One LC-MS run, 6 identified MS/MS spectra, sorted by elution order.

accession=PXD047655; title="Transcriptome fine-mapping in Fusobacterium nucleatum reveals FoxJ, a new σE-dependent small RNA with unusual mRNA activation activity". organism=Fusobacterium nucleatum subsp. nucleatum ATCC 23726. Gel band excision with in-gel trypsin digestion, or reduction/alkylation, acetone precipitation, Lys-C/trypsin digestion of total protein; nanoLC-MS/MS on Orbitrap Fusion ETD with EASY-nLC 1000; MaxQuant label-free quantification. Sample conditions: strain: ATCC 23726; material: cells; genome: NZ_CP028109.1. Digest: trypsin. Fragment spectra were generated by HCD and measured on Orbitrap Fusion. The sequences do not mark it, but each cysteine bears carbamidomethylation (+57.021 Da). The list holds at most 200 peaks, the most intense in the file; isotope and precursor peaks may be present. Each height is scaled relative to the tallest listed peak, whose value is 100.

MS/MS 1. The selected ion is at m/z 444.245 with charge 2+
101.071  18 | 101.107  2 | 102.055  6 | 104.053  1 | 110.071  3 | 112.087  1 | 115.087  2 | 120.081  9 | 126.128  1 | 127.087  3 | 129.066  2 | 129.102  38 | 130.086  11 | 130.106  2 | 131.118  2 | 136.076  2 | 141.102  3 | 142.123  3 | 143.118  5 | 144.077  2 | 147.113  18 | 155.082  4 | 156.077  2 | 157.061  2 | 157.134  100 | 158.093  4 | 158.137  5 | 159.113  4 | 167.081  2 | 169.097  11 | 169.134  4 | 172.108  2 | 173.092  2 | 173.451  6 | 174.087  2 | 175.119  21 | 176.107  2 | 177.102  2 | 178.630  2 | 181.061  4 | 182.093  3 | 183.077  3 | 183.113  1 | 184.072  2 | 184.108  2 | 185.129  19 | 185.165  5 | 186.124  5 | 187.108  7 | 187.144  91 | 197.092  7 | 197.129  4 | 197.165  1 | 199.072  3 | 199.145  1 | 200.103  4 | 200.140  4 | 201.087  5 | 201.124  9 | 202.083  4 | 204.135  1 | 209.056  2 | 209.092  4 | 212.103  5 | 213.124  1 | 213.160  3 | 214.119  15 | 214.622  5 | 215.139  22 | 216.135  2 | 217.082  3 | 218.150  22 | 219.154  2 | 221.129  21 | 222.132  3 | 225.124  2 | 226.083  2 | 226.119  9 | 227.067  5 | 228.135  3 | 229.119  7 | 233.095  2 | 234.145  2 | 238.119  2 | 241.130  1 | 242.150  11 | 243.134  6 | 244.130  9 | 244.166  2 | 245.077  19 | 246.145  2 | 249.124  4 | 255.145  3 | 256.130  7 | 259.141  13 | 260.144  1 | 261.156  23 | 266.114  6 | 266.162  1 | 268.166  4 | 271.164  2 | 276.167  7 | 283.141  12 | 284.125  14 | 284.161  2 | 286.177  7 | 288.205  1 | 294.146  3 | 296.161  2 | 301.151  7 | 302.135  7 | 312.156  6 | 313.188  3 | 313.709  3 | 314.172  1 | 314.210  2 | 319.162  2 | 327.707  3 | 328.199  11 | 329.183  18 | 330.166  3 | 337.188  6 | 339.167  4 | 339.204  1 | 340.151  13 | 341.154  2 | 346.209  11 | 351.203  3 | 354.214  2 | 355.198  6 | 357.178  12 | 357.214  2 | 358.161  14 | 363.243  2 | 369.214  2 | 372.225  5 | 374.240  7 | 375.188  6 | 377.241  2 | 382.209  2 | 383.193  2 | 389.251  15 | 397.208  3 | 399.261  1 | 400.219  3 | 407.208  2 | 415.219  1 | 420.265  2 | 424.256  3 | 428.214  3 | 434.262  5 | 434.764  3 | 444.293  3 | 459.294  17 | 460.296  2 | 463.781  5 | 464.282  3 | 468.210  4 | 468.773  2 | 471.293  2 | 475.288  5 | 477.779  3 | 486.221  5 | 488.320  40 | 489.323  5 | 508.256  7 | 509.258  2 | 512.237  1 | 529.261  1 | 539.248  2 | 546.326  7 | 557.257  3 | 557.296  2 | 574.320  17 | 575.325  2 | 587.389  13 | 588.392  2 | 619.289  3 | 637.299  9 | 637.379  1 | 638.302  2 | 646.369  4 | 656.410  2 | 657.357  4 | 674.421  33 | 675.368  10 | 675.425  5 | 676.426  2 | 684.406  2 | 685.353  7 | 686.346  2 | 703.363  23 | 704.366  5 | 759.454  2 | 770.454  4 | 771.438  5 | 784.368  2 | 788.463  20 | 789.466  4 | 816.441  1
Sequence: ALEDLQAK [0.99]
Peak annotations: imm(Q) 101.07 | imm(K) 101.11 | imm(E) 102.06 | y1-H2O 129.10 | y1-NH3 130.09 | y1-H2O isotope 130.11 | y1 147.11 | a2 157.13 | a2 isotope 158.14 | b2 185.13 | y2-H2O 200.14 | y2-NH3 201.12 | y2 218.15 | y2 isotope 219.15 | a3 286.18 | b3-H2O 296.16 | int. LQA 313.19 | b3 314.17 | y3-H2O 328.20 | y3-NH3 329.18 | int. LED-H2O 340.15 | int. LED-H2O isotope 341.15 | y3 346.21 | int. DLQ 357.18 | int. LED 358.16 | int. DLQA 428.21 | y4 459.29 | y4 isotope 460.30 | int. EDLQ 486.22 | y5-NH3 557.30 | y5 574.32 | y5 isotope 575.33 | y6-H2O 685.35 | y6 703.36 | y6 isotope 704.37 | y7 816.44
Another precursor seems to contribute: VNSVVITR (2+, m/z 444.27): y1 175.12 | b2 214.12 | y2 276.17 | b3 301.15 | y3 389.25 | b4 400.22 | y4 488.32 | y5 587.39 | y6 674.42 | y7 788.46

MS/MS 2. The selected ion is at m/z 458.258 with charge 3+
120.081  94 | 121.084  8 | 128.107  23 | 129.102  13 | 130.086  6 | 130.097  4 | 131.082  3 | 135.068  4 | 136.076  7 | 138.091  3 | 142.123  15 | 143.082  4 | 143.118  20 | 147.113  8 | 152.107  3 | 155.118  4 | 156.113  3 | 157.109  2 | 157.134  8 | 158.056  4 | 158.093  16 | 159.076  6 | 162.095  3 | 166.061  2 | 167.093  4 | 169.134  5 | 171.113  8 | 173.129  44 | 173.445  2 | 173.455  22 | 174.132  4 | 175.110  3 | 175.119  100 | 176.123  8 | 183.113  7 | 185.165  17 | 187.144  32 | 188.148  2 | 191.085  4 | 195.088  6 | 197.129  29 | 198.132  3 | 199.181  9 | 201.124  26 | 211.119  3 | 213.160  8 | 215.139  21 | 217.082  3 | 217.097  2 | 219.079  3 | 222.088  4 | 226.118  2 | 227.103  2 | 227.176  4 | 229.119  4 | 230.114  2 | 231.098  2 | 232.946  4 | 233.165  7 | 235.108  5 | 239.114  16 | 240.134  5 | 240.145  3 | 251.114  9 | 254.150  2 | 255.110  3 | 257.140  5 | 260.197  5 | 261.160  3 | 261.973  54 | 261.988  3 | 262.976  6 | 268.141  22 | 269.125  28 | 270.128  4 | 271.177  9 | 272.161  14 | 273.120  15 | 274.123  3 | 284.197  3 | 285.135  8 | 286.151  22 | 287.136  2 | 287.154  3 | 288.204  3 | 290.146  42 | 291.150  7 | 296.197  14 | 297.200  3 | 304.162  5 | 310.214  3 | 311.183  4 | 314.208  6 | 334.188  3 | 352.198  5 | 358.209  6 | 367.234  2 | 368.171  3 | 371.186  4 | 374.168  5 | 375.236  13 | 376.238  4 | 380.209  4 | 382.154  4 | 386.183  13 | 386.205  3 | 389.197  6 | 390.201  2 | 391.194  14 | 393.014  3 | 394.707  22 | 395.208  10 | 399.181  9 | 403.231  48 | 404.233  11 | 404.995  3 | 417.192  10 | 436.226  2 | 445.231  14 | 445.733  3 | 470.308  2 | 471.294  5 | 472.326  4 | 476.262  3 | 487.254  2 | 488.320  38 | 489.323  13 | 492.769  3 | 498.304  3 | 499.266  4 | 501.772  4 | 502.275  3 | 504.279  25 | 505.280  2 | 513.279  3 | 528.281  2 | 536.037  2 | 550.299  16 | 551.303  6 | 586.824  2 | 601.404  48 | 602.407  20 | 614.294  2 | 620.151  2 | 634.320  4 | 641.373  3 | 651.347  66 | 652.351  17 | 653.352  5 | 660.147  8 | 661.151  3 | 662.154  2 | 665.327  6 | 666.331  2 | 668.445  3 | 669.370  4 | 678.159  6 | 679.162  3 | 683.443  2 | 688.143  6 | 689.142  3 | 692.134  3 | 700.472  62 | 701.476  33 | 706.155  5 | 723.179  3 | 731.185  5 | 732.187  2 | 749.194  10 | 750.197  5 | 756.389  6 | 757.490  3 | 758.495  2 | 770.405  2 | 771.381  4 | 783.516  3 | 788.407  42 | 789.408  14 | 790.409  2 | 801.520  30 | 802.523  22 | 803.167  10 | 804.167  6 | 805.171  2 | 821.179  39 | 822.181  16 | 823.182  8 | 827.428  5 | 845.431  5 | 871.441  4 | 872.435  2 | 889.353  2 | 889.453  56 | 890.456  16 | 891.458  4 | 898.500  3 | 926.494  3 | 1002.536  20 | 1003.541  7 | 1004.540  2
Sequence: VTGIITHFLSER [0.99]
Peak annotations: imm(F) 120.08 | imm(F) isotope 121.08 | y1-H2O 157.11 | y1-NH3 158.09 | a2 173.13 | a2 isotope 174.13 | y1 175.12 | y1 isotope 176.12 | b2-H2O 183.11 | b2 201.12 | b3-H2O 240.13 | int. TGI-H2O 254.15 | int. TGI 272.16 | int. GII 284.20 | y2-H2O 286.15 | y2-NH3 287.14 | y2-H2O isotope 287.15 | y2 304.16 | int. ITH-H2O 334.19 | int. ITH 352.20 | int. THF-H2O 368.17 | y3-NH3 374.17 | int. THF 386.18 | y3 391.19 | y6++ 394.71 | y6++ isotope 395.21 | y7-H2O++ 436.23 | y7++ 445.23 | y7++ isotope 445.73 | y4-NH3 487.25 | y8-H2O++ 492.77 | int. ITHF 499.27 | y8++ 501.77 | y8++ isotope 502.28 | y4 504.28 | y4 isotope 505.28 | y10++ 586.82 | y5-NH3 634.32 | y5 651.35 | y5 isotope 652.35 | y5 2nd isotope 653.35 | y6-NH3 771.38 | y6 788.41 | y6 isotope 789.41 | y6 2nd isotope 790.41 | y7-H2O 871.44 | y7 889.45 | y7 isotope 890.46 | y7 2nd isotope 891.46 | y8 1002.54 | y8 isotope 1003.54 | y8 2nd isotope 1004.54

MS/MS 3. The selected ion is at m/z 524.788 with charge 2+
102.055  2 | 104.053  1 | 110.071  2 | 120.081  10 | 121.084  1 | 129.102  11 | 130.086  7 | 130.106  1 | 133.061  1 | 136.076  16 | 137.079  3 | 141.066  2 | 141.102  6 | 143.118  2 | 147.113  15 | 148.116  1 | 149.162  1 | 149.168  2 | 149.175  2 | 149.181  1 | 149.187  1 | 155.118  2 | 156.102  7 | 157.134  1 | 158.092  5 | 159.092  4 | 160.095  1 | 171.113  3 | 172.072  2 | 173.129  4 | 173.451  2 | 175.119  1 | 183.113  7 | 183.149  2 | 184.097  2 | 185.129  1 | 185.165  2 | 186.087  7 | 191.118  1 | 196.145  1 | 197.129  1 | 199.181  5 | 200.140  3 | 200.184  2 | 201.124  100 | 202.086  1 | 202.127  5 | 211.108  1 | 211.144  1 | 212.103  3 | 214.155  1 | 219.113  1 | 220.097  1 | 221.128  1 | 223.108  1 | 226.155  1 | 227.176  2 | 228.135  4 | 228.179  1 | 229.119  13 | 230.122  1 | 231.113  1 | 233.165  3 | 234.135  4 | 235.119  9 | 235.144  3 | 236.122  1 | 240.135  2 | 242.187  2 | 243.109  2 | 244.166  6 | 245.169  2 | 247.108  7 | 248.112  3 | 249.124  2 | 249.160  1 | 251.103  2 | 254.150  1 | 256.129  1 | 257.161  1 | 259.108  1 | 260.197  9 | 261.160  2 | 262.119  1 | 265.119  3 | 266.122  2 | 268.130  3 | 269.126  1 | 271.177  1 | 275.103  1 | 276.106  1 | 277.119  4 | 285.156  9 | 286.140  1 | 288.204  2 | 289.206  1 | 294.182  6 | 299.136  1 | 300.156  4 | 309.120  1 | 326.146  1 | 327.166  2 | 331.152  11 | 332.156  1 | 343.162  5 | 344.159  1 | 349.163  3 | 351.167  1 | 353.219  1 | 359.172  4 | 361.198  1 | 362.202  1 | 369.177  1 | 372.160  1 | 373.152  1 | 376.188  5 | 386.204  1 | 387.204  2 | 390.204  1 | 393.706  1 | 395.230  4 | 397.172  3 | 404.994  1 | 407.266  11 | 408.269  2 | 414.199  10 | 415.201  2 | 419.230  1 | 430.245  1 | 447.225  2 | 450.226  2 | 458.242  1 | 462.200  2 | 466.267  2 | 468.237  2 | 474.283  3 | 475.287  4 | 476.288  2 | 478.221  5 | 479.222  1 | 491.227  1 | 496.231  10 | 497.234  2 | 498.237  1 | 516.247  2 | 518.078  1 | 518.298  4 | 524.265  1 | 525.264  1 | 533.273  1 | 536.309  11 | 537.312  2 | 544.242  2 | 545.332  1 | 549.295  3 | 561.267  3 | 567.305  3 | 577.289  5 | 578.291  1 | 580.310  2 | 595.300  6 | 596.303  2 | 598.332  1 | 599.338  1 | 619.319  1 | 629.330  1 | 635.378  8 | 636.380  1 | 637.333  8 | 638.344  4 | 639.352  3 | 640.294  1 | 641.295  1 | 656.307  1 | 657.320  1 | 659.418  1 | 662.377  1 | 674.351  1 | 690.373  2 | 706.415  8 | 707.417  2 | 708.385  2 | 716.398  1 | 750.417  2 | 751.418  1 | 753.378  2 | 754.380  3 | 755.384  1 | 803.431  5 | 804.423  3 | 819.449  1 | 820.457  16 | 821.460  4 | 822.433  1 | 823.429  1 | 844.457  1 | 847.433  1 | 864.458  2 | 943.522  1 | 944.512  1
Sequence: DINAVEFLK [0.99]
Peak annotations: imm(E) 102.06 | imm(F) 120.08 | imm(F) isotope 121.08 | y1-H2O 129.10 | y1-NH3 130.09 | y1-H2O isotope 130.11 | int. AV-CO 143.12 | y1 147.11 | y1 isotope 148.12 | int. NA-CO 158.09 | int. AV 171.11 | int. NA 186.09 | int. IN-CO 200.14 | a2 201.12 | a2 isotope 202.13 | b2-H2O 211.11 | int. IN 228.14 | b2 229.12 | b2 isotope 230.12 | int. FL-CO 233.17 | y2-H2O 242.19 | int. EF-CO 249.12 | int. EF-H2O 259.11 | y2 260.20 | int. FL 261.16 | int. EF 277.12 | int. NAV 285.16 | int. AVE 300.16 | b3 343.16 | int. VEF 376.19 | a4 386.20 | int. EFL 390.20 | b4-NH3 397.17 | y3 407.27 | y3 isotope 408.27 | b4 414.20 | b4 isotope 415.20 | int. AVEF 447.23 | y4-H2O 518.30 | y4 536.31 | y4 isotope 537.31 | y5 635.38 | y5 isotope 636.38 | y6 706.42 | y6 isotope 707.42 | y7-NH3 803.43 | y7 820.46 | y7 isotope 821.46

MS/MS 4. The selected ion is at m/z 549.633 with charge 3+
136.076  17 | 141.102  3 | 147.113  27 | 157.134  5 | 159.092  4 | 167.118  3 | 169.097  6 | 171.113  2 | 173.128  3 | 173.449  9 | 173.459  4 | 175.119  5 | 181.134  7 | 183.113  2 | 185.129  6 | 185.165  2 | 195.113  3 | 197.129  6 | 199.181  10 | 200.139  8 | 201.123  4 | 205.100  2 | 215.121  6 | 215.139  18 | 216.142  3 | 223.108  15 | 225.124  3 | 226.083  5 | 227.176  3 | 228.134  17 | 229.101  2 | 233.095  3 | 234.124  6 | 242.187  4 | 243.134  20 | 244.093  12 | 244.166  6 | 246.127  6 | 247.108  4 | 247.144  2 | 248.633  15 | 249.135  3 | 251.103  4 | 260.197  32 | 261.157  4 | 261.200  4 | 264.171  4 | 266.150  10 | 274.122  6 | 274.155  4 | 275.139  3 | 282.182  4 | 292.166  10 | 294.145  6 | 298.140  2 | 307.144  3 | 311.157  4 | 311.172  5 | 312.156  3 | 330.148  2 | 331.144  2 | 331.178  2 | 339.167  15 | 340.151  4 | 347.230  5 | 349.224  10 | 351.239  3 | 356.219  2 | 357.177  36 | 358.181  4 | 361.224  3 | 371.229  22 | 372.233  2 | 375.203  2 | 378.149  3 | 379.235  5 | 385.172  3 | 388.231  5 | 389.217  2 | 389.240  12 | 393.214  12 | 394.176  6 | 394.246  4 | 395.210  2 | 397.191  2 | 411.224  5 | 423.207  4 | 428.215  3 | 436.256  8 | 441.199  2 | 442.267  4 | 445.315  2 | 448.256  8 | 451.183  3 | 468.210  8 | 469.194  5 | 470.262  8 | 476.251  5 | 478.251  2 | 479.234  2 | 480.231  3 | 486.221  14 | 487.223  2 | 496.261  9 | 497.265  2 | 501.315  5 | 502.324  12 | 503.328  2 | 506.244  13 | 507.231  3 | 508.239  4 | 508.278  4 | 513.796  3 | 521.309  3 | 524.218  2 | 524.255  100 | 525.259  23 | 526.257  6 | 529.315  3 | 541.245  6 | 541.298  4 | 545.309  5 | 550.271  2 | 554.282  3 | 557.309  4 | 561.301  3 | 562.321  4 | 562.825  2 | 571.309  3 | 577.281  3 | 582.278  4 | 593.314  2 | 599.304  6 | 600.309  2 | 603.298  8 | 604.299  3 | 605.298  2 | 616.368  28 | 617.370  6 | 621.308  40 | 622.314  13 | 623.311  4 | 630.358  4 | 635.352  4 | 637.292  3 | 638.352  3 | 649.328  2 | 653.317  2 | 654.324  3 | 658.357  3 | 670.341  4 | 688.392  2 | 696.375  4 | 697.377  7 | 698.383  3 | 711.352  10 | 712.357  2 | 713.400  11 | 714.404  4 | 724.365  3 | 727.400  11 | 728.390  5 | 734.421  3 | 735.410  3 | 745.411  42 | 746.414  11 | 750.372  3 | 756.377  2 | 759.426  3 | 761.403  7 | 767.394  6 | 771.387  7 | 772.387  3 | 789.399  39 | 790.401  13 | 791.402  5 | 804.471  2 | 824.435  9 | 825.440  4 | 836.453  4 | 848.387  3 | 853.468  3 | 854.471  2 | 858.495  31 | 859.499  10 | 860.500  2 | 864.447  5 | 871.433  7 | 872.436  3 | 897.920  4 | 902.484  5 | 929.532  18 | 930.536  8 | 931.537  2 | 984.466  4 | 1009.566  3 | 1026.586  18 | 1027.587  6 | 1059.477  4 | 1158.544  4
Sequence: KYTMPPALENLEIK [0.99]
Peak annotations: imm(Y) 136.08 | int. PA-CO 141.10 | y1 147.11 | int. AL-CO 157.13 | int. PP-CO 167.12 | int. PA 169.10 | int. AL 185.13 | int. PP 195.11 | int. NL-CO 200.14 | int. TM-CO 205.10 | int. LE-CO 215.14 | int. LE-CO isotope 216.14 | int. LE-H2O 225.12 | int. EN-H2O 226.08 | int. NL 228.13 | int. MP 229.10 | int. TM 233.10 | y2-H2O 242.19 | int. LE 243.13 | int. EN 244.09 | y2 260.20 | y2 isotope 261.20 | a2 264.17 | int. PPA 266.15 | b2-H2O 274.16 | b2-NH3 275.14 | int. PAL 282.18 | b2 292.17 | b5++ 311.16 | int. TMP 330.15 | int. LEN-H2O 339.17 | int. LEI 356.22 | int. LEN 357.18 | int. LEN isotope 358.18 | y3-H2O 371.23 | y3-H2O isotope 372.23 | b3-H2O 375.20 | int. PPAL 379.24 | y3 389.24 | b3 393.21 | int. MPPA 397.19 | int. PALE 411.22 | int. ALEN 428.22 | int. LENL 470.26 | int. ENLE 486.22 | int. ENLE isotope 487.22 | a4 496.26 | a4 isotope 497.27 | y4 502.32 | y4 isotope 503.33 | b4-H2O 506.24 | b4-NH3 507.23 | int. PPALE 508.28 | y9++ 513.80 | b4 524.26 | b4 isotope 525.26 | y10++ 562.32 | y10++ isotope 562.83 | a5 593.31 | b5-H2O 603.30 | b5-H2O isotope 604.30 | b5-H2O 2nd isotope 605.30 | y5 616.37 | y5 isotope 617.37 | b5 621.31 | b5 isotope 622.31 | b5 2nd isotope 623.31 | int. PALENL 638.35 | y6-H2O 727.40 | y6-NH3 728.39 | y6 745.41 | y6 isotope 746.41 | a7 761.40 | b7-H2O 771.39 | b7-H2O isotope 772.39 | b7 789.40 | b7 isotope 790.40 | b7 2nd isotope 791.40 | y7 858.50 | y7 isotope 859.50 | y7 2nd isotope 860.50 | b8 902.48 | y8 929.53 | y8 isotope 930.54 | y8 2nd isotope 931.54 | y9-NH3 1009.57 | y9 1026.59 | y9 isotope 1027.59

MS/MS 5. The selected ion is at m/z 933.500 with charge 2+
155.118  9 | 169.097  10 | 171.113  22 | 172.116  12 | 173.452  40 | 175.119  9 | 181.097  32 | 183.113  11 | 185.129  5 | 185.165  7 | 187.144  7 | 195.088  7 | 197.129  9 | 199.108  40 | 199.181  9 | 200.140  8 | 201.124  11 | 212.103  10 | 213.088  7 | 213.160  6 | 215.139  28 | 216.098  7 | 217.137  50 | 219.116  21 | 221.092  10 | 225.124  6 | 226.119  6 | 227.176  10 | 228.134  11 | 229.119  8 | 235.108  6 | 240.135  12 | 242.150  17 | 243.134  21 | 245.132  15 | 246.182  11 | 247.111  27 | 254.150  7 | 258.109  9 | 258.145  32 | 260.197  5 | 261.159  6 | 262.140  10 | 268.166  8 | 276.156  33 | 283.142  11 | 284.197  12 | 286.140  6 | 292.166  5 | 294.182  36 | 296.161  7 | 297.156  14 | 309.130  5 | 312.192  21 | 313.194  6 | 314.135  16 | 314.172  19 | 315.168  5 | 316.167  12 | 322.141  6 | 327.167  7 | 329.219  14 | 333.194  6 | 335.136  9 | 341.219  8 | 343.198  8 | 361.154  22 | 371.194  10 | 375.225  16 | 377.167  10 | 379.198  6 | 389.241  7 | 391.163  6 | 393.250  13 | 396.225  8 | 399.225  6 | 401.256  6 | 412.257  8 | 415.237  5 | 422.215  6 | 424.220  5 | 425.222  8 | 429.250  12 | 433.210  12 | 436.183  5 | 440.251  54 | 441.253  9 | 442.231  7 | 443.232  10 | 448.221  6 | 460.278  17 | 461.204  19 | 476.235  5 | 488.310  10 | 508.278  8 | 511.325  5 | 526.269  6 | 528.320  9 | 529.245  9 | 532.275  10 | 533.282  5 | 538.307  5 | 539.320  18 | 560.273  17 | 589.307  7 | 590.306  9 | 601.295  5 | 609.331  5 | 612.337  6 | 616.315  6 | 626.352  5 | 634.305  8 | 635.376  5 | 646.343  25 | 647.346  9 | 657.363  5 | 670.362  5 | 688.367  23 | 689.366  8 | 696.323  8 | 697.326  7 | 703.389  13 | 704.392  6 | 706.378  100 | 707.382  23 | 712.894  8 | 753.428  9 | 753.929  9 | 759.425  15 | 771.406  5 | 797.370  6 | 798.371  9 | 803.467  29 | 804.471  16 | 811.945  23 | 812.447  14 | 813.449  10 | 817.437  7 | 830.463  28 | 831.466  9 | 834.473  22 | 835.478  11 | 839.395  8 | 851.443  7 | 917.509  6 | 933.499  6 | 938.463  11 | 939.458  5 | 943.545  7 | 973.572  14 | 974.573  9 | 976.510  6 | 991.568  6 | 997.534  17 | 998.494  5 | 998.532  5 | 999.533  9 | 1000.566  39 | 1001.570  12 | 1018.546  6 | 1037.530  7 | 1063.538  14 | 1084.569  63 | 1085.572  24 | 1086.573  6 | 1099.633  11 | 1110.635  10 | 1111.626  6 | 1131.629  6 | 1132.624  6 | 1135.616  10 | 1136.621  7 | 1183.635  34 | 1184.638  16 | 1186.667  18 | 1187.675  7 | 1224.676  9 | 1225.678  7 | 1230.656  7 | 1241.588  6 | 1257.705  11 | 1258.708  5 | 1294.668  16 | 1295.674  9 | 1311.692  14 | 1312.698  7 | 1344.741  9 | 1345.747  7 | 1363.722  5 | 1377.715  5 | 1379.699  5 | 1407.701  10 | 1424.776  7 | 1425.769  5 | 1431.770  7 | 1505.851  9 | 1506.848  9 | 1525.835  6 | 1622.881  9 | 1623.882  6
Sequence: M[+15.9949]VNPAINHGLPAFLVEK [0.99]
Peak annotations: b2-CH4SO 183.11 | a2 219.12 | b2 247.11 | y2-H2O 258.15 | y2 276.16 | b3-CH4SO 297.16 | b3 361.15 | y3 375.23 | y4 488.31 | b5 529.25 | b10++ 532.28 | b12++ 616.32 | y5 635.38 | y14++ 753.43 | y14++ isotope 753.93 | y7 803.47 | y7 isotope 804.47 | b16-H2O++ 851.44 | parent++ 933.50 | y9 973.57 | y9 isotope 974.57 | b10-CH4SO 999.53 | b10 1063.54 | y10 1110.64 | y11 1224.68 | y11 isotope 1225.68 | y14 1505.85 | y14 isotope 1506.85
Another precursor seems to contribute: ELAFYNQSLTGYVDDK (2+, m/z 931.95): b2 243.13 | y2 262.14 | b3 314.17 | y3 377.17 | y4 476.24 | y6 696.32 | y7 797.37

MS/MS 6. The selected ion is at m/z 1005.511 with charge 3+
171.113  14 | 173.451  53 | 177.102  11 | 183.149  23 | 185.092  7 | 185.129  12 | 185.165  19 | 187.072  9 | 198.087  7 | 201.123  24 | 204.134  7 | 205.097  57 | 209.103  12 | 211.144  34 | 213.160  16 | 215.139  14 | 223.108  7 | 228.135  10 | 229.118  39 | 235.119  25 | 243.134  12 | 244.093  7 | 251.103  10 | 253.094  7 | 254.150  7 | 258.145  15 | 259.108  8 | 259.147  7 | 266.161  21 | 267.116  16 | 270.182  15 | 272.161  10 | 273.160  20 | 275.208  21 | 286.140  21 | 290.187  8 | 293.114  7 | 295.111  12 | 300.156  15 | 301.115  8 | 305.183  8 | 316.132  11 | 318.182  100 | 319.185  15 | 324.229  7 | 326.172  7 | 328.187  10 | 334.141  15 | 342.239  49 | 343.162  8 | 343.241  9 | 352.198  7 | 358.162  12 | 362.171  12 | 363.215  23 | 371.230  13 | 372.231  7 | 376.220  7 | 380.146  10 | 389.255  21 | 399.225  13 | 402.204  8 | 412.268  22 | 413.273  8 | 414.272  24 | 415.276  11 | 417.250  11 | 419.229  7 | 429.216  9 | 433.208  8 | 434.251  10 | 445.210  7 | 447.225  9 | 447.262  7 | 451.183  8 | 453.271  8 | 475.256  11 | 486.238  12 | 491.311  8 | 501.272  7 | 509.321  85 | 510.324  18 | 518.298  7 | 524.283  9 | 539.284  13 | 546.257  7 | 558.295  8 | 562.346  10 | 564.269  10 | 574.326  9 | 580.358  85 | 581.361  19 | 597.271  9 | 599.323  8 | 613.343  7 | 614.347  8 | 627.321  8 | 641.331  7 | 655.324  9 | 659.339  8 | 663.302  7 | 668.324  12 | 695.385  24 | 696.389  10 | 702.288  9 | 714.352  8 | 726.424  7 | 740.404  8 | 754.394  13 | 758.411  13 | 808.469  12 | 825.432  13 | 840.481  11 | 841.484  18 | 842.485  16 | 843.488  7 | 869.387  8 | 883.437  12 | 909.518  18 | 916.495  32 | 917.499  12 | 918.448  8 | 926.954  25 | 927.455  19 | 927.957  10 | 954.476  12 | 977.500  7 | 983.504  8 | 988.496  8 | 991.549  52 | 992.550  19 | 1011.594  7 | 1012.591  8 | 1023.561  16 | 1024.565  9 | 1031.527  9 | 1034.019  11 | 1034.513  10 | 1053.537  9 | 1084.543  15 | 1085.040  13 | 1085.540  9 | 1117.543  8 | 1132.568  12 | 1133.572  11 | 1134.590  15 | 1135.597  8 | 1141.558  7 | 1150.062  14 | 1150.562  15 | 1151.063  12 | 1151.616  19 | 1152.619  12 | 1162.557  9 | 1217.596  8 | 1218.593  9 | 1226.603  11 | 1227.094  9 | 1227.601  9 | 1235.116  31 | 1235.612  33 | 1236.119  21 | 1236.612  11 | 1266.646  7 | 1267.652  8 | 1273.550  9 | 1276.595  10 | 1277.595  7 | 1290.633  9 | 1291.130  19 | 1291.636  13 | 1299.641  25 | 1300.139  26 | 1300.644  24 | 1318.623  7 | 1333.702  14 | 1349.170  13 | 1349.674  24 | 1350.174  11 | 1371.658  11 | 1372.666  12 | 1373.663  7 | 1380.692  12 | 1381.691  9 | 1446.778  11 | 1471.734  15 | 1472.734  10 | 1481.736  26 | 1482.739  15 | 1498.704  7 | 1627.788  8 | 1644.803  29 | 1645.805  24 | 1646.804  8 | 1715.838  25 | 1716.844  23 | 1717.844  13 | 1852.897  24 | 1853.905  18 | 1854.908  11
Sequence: FGIVEGLMTTIHAYTNDQNTLDAPHKK [0.99]
Peak annotations: int. GI 171.11 | a2 177.10 | int. IV-CO 185.17 | int. EG 187.07 | int. VE-CO 201.12 | b2 205.10 | int. HA 209.10 | int. IV 213.16 | int. TI 215.14 | int. VE 229.12 | int. PH 235.12 | int. DQ 244.09 | int. HK 266.16 | int. GIV 270.18 | y2 275.21 | int. VEG 286.14 | a3 290.19 | int. EGL 300.16 | int. MTT-H2O 316.13 | b3 318.18 | b3 isotope 319.19 | int. MTT 334.14 | int. TIH 352.20 | int. PHK 363.22 | a4 389.26 | int. GIVE 399.23 | y3 412.27 | y3 isotope 413.27 | b4 417.25 | int. APHK 434.25 | int. LMTT 447.23 | y4-H2O 491.31 | y4 509.32 | y4 isotope 510.32 | y5 580.36 | y5 isotope 581.36 | y6 695.39 | y6 isotope 696.39 | y7 808.47 | y8 909.52 | y16-NH3++ 918.45 | y16++ 926.95 | y16++ isotope 927.46 | y16++ 2nd isotope 927.96 | y9 1023.56 | y9 isotope 1024.57 | b10-H2O 1031.53 | y18++ 1034.02 | y18++ isotope 1034.51 | y19++ 1084.54 | y19++ isotope 1085.04 | y19++ 2nd isotope 1085.54 | y10-NH3 1134.59 | y10-NH3 isotope 1135.60 | y20-NH3++ 1141.56 | y20++ 1150.06 | y20++ isotope 1150.56 | y20++ 2nd isotope 1151.06 | y10 1151.62 | y10 isotope 1152.62 | y22-NH3++ 1226.60 | y22-NH3++ isotope 1227.09 | y22-NH3++ 2nd isotope 1227.60 | y22++ 1235.12 | y22++ isotope 1235.61 | y22++ 2nd isotope 1236.12 | y22++ 3rd isotope 1236.61 | y11 1266.65 | y11 isotope 1267.65 | y23-H2O++ 1290.63 | y23-NH3++ 1291.13 | y23-NH3++ isotope 1291.64 | y23++ 1299.64 | y23++ isotope 1300.14 | y23++ 2nd isotope 1300.64 | y24++ 1349.17 | y24++ isotope 1349.67 | y24++ 2nd isotope 1350.17 | y12 1380.69 | y12 isotope 1381.69 | y13 1481.74 | y13 isotope 1482.74 | y14-NH3 1627.79 | y14 1644.80 | y14 isotope 1645.81 | y14 2nd isotope 1646.80 | y15 1715.84 | y15 isotope 1716.84 | y15 2nd isotope 1717.84 | y16 1852.90 | y16 isotope 1853.91 | y16 2nd isotope 1854.91